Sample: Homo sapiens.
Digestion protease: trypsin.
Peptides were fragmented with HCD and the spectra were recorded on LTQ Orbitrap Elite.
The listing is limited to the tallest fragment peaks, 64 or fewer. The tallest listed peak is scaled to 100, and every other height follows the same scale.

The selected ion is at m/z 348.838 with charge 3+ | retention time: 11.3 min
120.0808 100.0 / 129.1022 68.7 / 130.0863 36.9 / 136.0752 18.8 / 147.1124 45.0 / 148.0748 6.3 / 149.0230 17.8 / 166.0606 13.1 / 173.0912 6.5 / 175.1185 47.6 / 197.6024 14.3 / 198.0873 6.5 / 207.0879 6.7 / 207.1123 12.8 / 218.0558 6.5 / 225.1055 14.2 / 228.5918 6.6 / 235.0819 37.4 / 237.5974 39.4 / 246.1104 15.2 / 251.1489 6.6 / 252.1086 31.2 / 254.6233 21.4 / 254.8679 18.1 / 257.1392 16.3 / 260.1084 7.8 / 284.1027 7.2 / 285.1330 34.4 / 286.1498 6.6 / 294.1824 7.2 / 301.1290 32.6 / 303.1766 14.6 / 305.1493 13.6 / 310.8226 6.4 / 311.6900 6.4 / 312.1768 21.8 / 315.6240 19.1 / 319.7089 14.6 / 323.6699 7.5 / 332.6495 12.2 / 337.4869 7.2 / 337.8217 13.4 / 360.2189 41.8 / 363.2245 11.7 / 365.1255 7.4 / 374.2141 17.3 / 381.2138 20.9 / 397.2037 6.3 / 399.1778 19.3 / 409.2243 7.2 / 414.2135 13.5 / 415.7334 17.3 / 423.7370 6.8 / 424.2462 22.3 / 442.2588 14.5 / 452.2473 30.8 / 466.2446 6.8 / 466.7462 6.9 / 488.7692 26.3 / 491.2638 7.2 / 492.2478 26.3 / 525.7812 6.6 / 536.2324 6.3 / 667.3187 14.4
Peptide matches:
  NHFHQSFK | 0.99
Calculated mass: 1043.4937 Da; Intensity explained: 38%; Protein: E3 SUMO-protein ligase ZNF451 (ZNF451, Q9Y4E5); Organism: Homo sapiens; Observed mass: 1043.492 Da
Interpreted peaks:
imm(F)	120.0808
y1-H2O+	129.1022
y1+	147.1124
b2-NH3+	235.0819
y1-NH3+	130.0863
b2+	252.1086
y4-NH3+	492.2478
y3+	381.2138
b3+	399.1778
b5++	332.6495
b4-NH3++	260.1084
y5++	323.6699
y4-H2O+	491.2638
y2+	294.1824
y7+++	310.8226
y6++	397.2037
b4+	536.2324